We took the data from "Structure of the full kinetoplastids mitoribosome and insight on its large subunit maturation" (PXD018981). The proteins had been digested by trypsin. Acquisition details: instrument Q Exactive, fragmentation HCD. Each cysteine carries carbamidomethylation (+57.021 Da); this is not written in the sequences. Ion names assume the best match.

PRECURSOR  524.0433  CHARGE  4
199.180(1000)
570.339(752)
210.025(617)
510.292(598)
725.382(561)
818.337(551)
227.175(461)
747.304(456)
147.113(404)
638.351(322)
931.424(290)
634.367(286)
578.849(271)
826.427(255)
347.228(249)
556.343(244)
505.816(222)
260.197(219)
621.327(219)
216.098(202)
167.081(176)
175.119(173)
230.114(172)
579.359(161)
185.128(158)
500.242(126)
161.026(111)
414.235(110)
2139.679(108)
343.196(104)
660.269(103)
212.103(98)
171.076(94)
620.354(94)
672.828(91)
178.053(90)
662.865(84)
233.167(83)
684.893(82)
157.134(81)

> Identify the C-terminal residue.
The residue is lysine (K).

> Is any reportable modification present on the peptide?
No, there is none to report.

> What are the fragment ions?
147.113 y1 +K
260.197 y2 +L
347.228 y3 +S
510.292 y4 +Y
638.351 y5 +Q
725.382 y6 +S
826.427 y7 +T
505.816 b9 2+
570.339 b10 2+ +E
634.367 b11 2+ +Q
684.893 b12 2+ +T
621.327 y5-NH3

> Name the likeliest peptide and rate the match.
FRVRPLLAGEQTSQYSLK (prob. 99%)
Likely also present: LLLATQLASCGMHR [z=3] - y1 175.119, b2 227.175, y4 500.242, y5 660.269, y6 747.304, y7 818.337, y8 931.424